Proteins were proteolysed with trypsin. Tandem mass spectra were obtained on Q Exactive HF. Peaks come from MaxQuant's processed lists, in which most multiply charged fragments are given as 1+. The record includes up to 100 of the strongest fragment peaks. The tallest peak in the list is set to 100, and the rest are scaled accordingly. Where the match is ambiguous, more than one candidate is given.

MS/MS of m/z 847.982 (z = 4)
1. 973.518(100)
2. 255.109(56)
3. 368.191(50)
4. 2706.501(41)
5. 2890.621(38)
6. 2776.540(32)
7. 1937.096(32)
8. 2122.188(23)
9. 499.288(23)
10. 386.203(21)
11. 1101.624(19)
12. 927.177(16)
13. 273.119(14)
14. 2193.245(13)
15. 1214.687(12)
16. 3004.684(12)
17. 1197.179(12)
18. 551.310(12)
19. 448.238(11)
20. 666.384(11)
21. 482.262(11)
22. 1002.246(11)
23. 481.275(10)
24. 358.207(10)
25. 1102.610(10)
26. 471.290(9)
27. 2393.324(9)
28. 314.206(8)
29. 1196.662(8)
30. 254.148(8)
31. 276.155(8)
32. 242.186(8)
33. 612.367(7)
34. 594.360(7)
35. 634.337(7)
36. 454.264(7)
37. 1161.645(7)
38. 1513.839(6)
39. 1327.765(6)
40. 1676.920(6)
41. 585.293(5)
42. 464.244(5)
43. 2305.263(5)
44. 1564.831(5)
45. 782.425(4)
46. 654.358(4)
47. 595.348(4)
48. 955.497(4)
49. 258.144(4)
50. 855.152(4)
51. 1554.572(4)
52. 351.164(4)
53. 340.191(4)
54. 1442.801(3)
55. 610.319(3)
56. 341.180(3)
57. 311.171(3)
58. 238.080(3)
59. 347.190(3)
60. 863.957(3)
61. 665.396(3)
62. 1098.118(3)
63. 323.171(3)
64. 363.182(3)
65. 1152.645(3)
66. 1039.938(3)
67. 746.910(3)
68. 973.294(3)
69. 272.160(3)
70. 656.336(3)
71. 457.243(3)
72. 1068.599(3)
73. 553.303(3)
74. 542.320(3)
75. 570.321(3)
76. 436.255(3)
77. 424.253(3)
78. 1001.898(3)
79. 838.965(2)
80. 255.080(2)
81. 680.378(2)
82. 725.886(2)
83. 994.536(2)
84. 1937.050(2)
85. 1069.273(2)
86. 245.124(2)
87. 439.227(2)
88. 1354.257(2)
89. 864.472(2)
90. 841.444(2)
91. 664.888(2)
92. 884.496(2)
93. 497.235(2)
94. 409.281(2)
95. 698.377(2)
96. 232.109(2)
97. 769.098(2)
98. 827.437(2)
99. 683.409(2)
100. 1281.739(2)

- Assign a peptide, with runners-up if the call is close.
  NASLLLAGSGLAQAGKPVNIADIIKPIESVTAEK, 0.99

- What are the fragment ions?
  * 242.186 = internal IK
* 245.124 = a3
* 254.148 = internal ASL-18
* 255.109 = b3-18
* 258.144 = y2-18
* 272.160 = internal ASL
* 273.119 = b3
* 276.155 = y2
* 311.171 = internal PVN
* 314.206 = internal SLL
* 347.190 = y3
* 358.207 = a4
* 368.191 = b4-18
* 386.203 = b4
* 424.253 = internal PVNI
* 448.238 = y4
* 471.290 = a5
* 481.275 = b5-18
* 482.262 = b5-17
* 499.288 = b5
* 551.310 = y10^2+
* 594.360 = b6-18
* 595.348 = b6-17
* 610.319 = internal PVNIAD
* 612.367 = b6
* 634.337 = y6
* 665.396 = b7-18
* 666.384 = b7-17
* 683.409 = b7
* 884.496 = b10
* 955.497 = y9-18
* 973.518 = y9
* 1001.898 = y30^3+
* 1068.599 = b12
* 1101.624 = y10
* 1152.645 = y22-17^2+
* 1196.662 = b13
* 1214.687 = y11
* 1281.739 = y25^2+
* 1327.765 = y12
* 1442.801 = y13
* 1513.839 = y14
* 1937.096 = y18
* 2122.188 = y20
* 2193.245 = y21
* 2706.501 = y27
* 2890.621 = y29

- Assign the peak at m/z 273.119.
  m/z 273.119 is assigned as b3, that is, the first 3 residues (NAS), charge 1+.